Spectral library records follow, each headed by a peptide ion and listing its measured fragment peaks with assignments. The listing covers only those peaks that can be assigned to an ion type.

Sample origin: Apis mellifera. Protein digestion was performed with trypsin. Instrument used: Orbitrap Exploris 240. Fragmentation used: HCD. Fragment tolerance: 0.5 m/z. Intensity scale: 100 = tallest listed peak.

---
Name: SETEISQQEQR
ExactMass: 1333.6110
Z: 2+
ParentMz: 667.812
peakList:
  175.19: 50  # y1
  189.10: 51  # a2
  217.08: 94  # b2
  300.09: 22  # b3-H2O
  303.22: 24  # y2
  388.22: 27  # y6++
  419.12: 18  # a4
  429.12: 36  # b4-H2O
  447.35: 23  # b4
  560.30: 23  # y4 or b5
  775.48: 100  # y6
  776.48: 24  # y6 isotope
  888.45: 71  # y7
Reliability: 99%

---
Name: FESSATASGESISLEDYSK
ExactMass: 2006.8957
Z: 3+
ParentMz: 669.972
peakList:
  147.20: 47  # y1
  199.27: 38  # y3++
  234.25: 28  # y2
  249.18: 100  # a2
  277.19: 43  # b2
  364.24: 42  # b3
  397.23: 39  # y3
  451.22: 31  # b4
  494.28: 22  # y4-H2O or a5
  512.33: 30  # y4
  623.38: 25  # b6
  641.37: 36  # y5
  754.43: 27  # y6
  841.43: 60  # y7
Reliability: 99%

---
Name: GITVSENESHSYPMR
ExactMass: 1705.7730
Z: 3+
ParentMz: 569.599
peakList:
  136.25: 7  # imm Y
  143.22: 100  # a2
  157.13: 3  # y1-H2O
  171.22: 28  # b2
  175.16: 18  # y1
  244.21: 12  # a3
  254.25: 24  # b3-H2O
  272.22: 16  # b3
  288.17: 4  # y2-H2O
  353.26: 5  # b4-H2O
  386.27: 7  # y3-NH3
  395.75: 5  # y6++
  403.26: 35  # y3
  404.27: 10  # y3 isotope
  439.18: 4  # y7++
  560.86: 7  # y9++
  566.35: 18  # y4
  567.40: 6  # y4 isotope
  653.39: 31  # y5
  654.34: 14  # y5 isotope
  668.80: 17  # y11++
  718.36: 4  # y12++
  790.47: 20  # y6
  791.44: 8  # y6 isotope
  877.51: 19  # y7
  878.49: 11  # y7 isotope
  1006.55: 8  # y8
  1007.57: 5  # y8 isotope
  1120.54: 10  # y9
  1121.64: 6  # y9 isotope
  1336.71: 11  # y11
  1337.69: 8  # y11 isotope
Reliability: 99%